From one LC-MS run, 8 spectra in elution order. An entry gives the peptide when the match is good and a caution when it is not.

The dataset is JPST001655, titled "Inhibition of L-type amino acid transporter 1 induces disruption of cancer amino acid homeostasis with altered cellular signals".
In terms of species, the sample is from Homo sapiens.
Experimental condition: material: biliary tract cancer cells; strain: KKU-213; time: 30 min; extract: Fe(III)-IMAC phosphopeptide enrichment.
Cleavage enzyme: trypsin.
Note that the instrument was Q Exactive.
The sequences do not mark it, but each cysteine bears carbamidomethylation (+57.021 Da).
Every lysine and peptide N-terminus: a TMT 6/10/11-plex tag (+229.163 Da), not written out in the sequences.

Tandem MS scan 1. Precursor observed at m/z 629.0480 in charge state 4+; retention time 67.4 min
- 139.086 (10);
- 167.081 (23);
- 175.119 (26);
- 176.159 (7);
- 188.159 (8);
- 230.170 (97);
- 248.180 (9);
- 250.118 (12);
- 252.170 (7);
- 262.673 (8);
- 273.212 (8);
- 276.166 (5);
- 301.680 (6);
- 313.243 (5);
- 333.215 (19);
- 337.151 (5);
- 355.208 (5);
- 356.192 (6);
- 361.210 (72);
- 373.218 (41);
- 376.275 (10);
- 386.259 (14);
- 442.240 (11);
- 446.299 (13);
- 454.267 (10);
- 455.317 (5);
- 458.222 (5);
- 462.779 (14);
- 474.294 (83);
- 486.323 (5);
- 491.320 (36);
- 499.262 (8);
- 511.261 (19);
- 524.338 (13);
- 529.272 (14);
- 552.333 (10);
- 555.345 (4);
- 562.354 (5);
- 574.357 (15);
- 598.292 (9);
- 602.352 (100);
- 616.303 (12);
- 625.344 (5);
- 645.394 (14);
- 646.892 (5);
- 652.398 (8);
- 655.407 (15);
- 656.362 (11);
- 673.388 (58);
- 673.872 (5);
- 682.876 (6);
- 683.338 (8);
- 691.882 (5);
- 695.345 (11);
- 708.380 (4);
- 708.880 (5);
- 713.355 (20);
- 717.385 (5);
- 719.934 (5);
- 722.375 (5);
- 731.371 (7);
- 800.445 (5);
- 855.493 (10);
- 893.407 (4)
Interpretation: MLQAIS(+79.97)PKQS(+79.97)PSSS(+79.97)PTR
Posterior probability: 0.95
Alternatives: n/a
Fragment assignments: b(3) at 602.352; whole tag at 230.170; b(2) at 474.294; b(1) at 361.210; b(4) at 673.388; y(3) at 373.218; y(1) at 175.119; y(7)-H3PO4 at 713.355; a(1) at 333.215; a(3) at 574.357; b(8)-H3PO4++ at 655.407; y(5)-H3PO4 at 529.272; a(4) at 645.394; a(2) at 446.299; y(6)-H3PO4 at 616.303; y(4)-H3PO4 at 442.240; b(4)-NH3 at 656.362; b(6)-H3PO4 at 855.493; y(10)-H3PO4++ at 683.338; y(3)-NH3 at 356.192; y(3)-H2O at 355.208; internal-PK at 455.317; y(2) at 276.166; internal-KQ at 486.323

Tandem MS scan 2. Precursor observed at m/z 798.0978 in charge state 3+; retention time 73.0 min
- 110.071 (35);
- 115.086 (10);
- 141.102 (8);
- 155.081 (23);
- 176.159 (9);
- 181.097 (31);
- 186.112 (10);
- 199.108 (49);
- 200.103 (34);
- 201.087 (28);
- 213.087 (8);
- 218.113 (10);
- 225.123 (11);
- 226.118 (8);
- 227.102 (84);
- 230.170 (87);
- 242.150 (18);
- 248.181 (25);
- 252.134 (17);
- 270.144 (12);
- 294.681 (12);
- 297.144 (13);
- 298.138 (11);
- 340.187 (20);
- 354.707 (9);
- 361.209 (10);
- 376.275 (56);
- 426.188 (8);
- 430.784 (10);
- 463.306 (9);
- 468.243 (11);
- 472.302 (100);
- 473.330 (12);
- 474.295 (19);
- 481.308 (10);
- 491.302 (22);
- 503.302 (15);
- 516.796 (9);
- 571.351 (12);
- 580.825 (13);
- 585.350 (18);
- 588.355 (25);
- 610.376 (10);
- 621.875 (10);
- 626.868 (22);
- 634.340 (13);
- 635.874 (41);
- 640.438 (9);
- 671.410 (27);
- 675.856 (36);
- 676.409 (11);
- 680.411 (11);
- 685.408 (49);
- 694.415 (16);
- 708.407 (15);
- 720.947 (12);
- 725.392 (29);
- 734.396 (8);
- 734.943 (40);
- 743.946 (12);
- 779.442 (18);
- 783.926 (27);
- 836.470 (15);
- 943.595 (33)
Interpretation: SSVKT(+79.97)PETVVPTAPELQA
Posterior probability: 0.70
Alternatives: n/a
Fragment assignments: b(5)-H3PO4++ at 472.302; whole tag at 230.170; b(9)-H3PO4++ at 685.408; b(8)-H3PO4++ at 635.874; b(10)-H3PO4++ at 734.943; b(8)-H2O++ at 675.856; y(2)-H2O at 200.103; b(5)-H3PO4 at 943.595; b(9)-H2O++ at 725.392; y(2)-NH3 at 201.087; b(10)++ at 783.926; internal-PEL at 340.187; b(7)-H3PO4++ at 585.350; internal-PTA-H2O at 252.134; b(3) at 503.302; b(7)++ at 634.340; internal-PTA at 270.144; internal-APE at 298.138; internal-PELQ at 468.243; y(2) at 218.113; b(4)++ at 430.784; b(9)++ at 734.396

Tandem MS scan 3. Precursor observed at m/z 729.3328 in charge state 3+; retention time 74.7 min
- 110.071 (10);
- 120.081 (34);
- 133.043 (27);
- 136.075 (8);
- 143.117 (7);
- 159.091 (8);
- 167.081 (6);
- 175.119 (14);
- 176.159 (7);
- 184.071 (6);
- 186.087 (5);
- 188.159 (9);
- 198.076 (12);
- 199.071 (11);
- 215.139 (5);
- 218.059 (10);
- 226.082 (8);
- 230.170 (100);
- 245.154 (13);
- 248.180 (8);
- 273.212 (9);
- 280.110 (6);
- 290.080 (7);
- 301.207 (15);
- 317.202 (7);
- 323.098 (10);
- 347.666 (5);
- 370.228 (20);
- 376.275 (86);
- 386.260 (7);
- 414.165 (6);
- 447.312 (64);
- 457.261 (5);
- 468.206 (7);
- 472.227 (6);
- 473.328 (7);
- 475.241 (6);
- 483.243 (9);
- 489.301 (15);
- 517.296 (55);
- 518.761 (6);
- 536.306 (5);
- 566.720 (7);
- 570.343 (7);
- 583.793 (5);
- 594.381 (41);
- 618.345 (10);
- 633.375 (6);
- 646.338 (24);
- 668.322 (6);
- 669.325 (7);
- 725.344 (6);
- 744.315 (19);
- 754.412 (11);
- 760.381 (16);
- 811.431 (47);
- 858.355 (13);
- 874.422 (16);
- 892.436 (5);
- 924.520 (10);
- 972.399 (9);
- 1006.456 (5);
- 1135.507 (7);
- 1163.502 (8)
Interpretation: AS(+79.97)FENNCEIGCFAK with an M+1 precursor
Posterior probability: 0.99
Alternatives: n/a
Fragment assignments: whole tag at 230.170; y(1) at 376.275; y(2) at 447.312; b(3)-H3PO4 at 517.296; y(5) at 811.431; y(3) at 594.381; immonium F at 120.081; immonium C(cam) at 133.043; b(4)-H3PO4 at 646.338; b(2)-H3PO4 at 370.228; b(4) at 744.315; b(6)-H3PO4 at 874.422; b(5)-H3PO4 at 760.381; b(1) at 301.207; b(5) at 858.355; y(4) at 754.412; y(6) at 924.520; internal-GC at 218.059; b(6) at 972.399; a(1) at 273.212; b(8)-H3PO4 at 1163.502; b(2) at 468.206; internal-CE at 290.080

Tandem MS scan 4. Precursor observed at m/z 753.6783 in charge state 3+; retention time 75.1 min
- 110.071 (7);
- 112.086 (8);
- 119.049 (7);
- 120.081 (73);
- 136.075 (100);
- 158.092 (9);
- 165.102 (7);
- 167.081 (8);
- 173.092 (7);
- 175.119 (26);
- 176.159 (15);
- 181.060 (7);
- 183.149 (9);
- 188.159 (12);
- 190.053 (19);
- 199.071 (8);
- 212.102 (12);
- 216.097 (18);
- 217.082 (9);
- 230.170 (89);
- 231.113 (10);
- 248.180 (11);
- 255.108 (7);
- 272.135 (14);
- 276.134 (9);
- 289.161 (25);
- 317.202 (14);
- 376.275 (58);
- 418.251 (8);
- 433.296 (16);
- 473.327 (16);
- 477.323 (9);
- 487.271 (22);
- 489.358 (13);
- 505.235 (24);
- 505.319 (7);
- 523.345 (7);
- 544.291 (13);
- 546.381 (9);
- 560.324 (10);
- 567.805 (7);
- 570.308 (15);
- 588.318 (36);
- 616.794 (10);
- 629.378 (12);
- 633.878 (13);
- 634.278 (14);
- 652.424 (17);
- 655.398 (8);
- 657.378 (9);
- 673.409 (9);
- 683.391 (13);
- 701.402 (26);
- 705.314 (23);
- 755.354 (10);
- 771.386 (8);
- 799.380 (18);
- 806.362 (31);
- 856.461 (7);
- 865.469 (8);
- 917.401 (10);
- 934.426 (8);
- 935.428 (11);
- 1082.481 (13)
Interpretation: STS(+79.97)TLYSQFQTAESENR with an M+1 precursor
Posterior probability: 0.75
Alternatives: STST(+79.97)LYSQFQTAESENR with an M+1 precursor [0.20]
Fragment assignments for the leading candidate: immonium Y at 136.075; whole tag at 230.170; immonium F at 120.081; b(4)-H3PO4 at 588.318; y(7) at 806.362; b(5)-H3PO4 at 701.402; y(1) at 175.119; y(2) at 289.161; y(4) at 505.235; y(6) at 705.314; b(3)-H3PO4 at 487.271; internal-SQ at 216.097; b(5) at 799.380; y(2)-NH3 at 272.135; b(1) at 317.202; y(5) at 634.278; y(8) iso1 at 935.428; y(8)-NH3 at 917.401; internal-ES at 217.082; internal-QF at 276.134; y(1)-NH3 at 158.092; a(5) at 771.386; b(2) at 418.251; y(8) at 934.426; immonium R-NH3 at 112.086; internal-ES-H2O at 199.071; internal-TA at 173.092

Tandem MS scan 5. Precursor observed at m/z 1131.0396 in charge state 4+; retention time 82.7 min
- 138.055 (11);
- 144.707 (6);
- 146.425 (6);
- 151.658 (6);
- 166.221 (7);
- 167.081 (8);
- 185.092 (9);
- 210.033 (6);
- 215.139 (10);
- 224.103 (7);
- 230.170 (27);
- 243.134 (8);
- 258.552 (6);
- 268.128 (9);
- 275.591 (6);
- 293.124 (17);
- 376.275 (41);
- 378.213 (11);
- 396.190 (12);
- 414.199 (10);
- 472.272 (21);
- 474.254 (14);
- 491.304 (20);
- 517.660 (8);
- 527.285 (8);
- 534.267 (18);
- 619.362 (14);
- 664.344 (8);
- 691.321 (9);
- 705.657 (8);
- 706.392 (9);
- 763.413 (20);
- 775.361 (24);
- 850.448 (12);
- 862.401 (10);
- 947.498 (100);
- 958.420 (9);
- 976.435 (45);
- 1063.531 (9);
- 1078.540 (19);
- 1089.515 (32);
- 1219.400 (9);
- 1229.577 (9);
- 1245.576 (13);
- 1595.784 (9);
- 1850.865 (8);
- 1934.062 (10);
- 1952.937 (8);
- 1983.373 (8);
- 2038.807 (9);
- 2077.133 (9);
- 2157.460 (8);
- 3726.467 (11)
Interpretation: NQMGDSNISS(+79.97)PGLQPSTQLSNLGSTETLEEM(+15.99)PSGSQDK with an M+2 precursor
Posterior probability: 0.45
Alternatives: NQMGDSNIS(+79.97)SPGLQPSTQLSNLGSTETLEEM(+15.99)PSGSQDK with an M+2 precursor [0.15]
Fragment assignments for the leading candidate: y(7) at 947.498; b(7) at 976.435; y(1) at 376.275; b(8) at 1089.515; whole tag at 230.170; b(5) at 775.361; b(2) at 472.272; y(5) at 763.413; y(2) at 491.304; y(7)++ at 474.254; y(3) at 619.362; b(10)-H3PO4 at 1245.576; y(6) at 850.448; internal-TL at 215.139; internal-QPST at 414.199; b(6) at 862.401; b(7)-H2O at 958.420; internal-PS at 185.092; y(4) at 706.392; internal-PS-H2O at 167.081; internal-PSTQL at 527.285; internal-LE at 243.134

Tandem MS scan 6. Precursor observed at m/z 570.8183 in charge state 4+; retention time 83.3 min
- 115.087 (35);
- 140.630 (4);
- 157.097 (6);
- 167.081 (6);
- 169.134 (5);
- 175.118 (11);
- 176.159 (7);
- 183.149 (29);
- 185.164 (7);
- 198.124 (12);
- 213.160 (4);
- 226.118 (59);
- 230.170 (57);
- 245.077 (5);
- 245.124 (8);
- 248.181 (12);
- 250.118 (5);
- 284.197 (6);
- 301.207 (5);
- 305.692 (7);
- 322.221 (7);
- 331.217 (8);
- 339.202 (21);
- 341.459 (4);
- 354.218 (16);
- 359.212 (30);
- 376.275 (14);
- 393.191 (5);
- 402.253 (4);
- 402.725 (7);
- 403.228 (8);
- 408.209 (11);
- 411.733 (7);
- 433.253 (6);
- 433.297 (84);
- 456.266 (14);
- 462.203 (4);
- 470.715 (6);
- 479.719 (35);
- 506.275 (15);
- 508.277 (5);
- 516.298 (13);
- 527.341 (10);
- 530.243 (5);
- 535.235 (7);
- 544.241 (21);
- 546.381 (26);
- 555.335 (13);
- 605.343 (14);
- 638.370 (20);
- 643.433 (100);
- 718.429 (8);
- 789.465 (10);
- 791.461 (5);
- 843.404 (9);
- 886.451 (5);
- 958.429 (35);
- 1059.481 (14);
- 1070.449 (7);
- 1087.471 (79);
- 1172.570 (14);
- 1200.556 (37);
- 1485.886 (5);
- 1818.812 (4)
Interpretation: ATNES(-18.01)EDEIPQLVPIGK
Posterior probability: 0.75
Alternatives: ATNE(-18.01)SEDEIPQLVPIGK [0.05]; ATNESE(-18.01)DEIPQLVPIGK [0.05]
Fragment assignments for the leading candidate: y(4) at 643.433; y(2) at 433.297; b(8) at 1087.471; whole tag at 230.170; b(9) at 1200.556; b(7) at 958.429; y(3) at 546.381; internal-IPQ at 339.202; a(8) at 1059.481; y(1) at 376.275; a(9) at 1172.570; b(3) at 516.298; b(6) at 843.404; y(4)++ at 322.221; b(8)-NH3 at 1070.449; b(1) at 301.207; b(2) at 402.253

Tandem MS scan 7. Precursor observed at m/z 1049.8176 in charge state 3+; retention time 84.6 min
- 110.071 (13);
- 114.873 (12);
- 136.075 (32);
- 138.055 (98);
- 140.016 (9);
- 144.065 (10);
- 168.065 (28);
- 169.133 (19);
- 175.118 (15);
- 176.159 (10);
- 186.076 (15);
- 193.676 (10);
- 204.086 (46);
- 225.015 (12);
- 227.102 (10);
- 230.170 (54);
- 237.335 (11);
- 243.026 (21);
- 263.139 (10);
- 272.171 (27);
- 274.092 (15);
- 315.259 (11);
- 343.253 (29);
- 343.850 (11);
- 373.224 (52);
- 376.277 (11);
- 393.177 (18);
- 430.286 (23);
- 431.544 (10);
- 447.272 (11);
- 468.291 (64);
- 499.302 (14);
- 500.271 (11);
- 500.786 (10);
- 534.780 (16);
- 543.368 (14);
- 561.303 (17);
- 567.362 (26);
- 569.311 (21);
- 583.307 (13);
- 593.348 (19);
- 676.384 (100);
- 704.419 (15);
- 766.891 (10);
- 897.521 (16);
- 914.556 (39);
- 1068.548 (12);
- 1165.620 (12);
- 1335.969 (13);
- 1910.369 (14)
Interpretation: ISYT(+79.97)PPES(+79.97)PVPSYASST(+79.97)PLHVPVPR
Posterior probability: 0.30
Alternatives: ISYT(+79.97)PPESPVPSYASS(+79.97)T(+79.97)PLHVPVPR [0.15]; ISYT(+79.97)PPESPVPS(+79.97)YASST(+79.97)PLHVPVPR [0.10]; ISYT(+79.97)PPESPVPSY(+79.97)ASST(+79.97)PLHVPVPR [0.10]
Fragment assignments for the leading candidate: b(4)-H3PO4 at 676.384; y(4) at 468.291; whole tag at 230.170; y(8) at 914.556; immonium Y at 136.075; b(1) at 343.253; y(2) at 272.171; y(5) at 567.362; b(2) at 430.286; b(3) at 593.348; y(8)-NH3 at 897.521; y(1) at 175.118; y(6) at 704.419; y(9)-H3PO4++ at 499.302; immonium H at 110.071; internal-PLHV at 447.272; a(1) at 315.259

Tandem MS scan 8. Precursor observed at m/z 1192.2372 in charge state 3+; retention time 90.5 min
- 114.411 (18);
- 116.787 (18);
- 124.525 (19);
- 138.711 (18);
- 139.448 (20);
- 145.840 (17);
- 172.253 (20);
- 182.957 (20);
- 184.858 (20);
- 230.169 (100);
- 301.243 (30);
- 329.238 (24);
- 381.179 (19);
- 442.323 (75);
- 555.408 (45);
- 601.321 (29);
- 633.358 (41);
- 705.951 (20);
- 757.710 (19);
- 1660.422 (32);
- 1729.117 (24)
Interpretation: VLLNEYNGIDLPVENPADGTRS(+79.97)PS(+79.97)PCK with an M+1 precursor
Posterior probability: 0.20
Alternatives: VLLNEY(+79.97)NGIDLPVENPADGTRSPS(+79.97)PCK with an M+1 precursor [0.10]; VLLNEY(+79.97)NGIDLPVENPADGTRS(+79.97)PSPCK with an M+1 precursor [0.10]; VLLNEY(+79.97)N(+0.98)GIDLPVENPADGT(+79.97)RSPSPCK [0.05]
Fragment assignments for the leading candidate: whole tag at 230.169; b(2) at 442.323; b(3) at 555.408; y(3) at 633.358; a(1) at 301.243; b(1) at 329.238